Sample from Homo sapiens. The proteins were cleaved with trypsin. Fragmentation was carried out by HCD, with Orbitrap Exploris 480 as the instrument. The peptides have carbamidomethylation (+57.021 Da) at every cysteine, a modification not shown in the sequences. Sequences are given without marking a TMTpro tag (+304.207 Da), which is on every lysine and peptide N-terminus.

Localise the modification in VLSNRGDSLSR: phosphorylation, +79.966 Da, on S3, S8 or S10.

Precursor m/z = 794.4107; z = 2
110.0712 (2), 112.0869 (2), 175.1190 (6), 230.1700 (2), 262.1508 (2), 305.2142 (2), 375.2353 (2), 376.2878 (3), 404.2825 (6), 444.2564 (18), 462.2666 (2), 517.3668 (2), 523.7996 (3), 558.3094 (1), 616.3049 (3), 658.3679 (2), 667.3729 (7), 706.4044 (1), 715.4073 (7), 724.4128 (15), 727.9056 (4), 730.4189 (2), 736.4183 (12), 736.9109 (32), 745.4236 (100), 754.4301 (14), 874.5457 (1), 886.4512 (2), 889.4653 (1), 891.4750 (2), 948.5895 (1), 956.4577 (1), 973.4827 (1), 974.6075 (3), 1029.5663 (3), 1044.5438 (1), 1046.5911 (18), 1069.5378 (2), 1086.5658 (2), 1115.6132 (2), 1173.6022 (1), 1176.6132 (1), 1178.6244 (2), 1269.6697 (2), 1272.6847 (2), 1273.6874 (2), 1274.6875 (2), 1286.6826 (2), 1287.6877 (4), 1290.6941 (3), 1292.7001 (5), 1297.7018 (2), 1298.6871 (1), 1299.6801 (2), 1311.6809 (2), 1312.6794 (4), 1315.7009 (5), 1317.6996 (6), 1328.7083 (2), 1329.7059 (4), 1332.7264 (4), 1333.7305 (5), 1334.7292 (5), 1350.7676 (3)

The location is S8: VLSNRGDS(+79.97)LSR. Compatible with y2 at 262.1508 and y3 at 375.2353: S8. Not compatible: S10. On the basis of b7(2+) at 523.7996, b5 at 874.5457 and b7 at 1046.5911, the site that fits is S8, not S3.

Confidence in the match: confident, 99%
Fragment matches:
m/z 112.09: R-17 immonium
m/z 175.12: y1
m/z 262.15: y2
m/z 305.21: tag ion
m/z 375.24: y3
m/z 376.29: a1
m/z 404.28: b1
m/z 444.26: y4-98
m/z 517.37: b2
m/z 523.80: b7(2+)
m/z 558.31: b8-98(2+)
m/z 616.30: y6-98
m/z 658.37: b10-98(2+)
m/z 745.42: p-98(2+)
m/z 874.55: b5
m/z 886.45: y8-98
m/z 973.48: y9-98
m/z 1029.57: b7-17
m/z 1046.59: b7
m/z 1086.57: y10-98
m/z 1115.61: b8-98